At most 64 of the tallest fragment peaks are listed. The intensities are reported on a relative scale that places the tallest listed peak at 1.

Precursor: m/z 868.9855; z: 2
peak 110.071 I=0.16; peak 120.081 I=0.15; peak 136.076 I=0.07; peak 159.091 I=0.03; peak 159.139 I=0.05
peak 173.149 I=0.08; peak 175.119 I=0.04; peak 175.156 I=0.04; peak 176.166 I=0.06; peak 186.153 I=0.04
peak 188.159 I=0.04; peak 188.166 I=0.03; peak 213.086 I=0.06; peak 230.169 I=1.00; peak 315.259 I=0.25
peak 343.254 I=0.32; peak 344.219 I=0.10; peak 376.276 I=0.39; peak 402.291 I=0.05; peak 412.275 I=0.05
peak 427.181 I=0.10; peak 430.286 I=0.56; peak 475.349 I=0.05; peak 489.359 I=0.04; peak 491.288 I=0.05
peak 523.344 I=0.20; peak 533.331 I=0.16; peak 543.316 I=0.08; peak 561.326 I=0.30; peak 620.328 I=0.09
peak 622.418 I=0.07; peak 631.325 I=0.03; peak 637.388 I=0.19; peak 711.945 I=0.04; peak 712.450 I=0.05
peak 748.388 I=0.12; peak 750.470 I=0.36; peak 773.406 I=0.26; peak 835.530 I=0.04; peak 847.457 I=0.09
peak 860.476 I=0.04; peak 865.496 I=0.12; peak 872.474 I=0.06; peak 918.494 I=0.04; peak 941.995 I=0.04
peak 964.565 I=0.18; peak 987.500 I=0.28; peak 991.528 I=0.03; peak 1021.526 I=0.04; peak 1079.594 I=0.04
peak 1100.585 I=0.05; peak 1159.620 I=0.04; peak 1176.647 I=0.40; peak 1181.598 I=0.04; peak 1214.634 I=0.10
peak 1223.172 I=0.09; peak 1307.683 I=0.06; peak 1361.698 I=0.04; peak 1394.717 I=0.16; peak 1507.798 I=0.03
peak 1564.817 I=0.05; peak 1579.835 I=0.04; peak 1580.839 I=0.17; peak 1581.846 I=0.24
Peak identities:
ion	m/z
imm. F	120.08
PD internal	213.09
whole tag	230.17
a1	315.26
b1	343.25
y1	376.28
a2	402.29
b2-H2O	412.28
PDVD internal	427.18
b2	430.29
y2	523.34
a3	533.33
b3-H2O	543.32
b3	561.33
y3	637.39
y4	750.47
b5	773.41
precursor-NH3^2+	860.48
y5	865.50
b6	872.47
y6	964.57
b7	987.50
y7	1079.59
b8	1100.59
y8-NH3	1159.62
y8	1176.65
b9	1214.63
y9	1307.68
b10	1361.70
y10	1394.72
Rank 1: [TMT6plex]-ISMPDVDLNFK[TMT6plex]
Estimated probability: 0.99
Source protein: AHNAK nucleoprotein (Ahnak, E9Q616) | Measured neutral mass: 1735.956 Da | Order not shown by the fragments: none

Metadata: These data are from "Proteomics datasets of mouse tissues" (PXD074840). The biological material was derived from Mus musculus. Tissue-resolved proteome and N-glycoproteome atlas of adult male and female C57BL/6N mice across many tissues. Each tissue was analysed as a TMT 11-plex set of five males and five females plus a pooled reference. The peptides come from proteins digested with trypsin. Spectra from Orbitrap Exploris 240, fragmentation method HCD.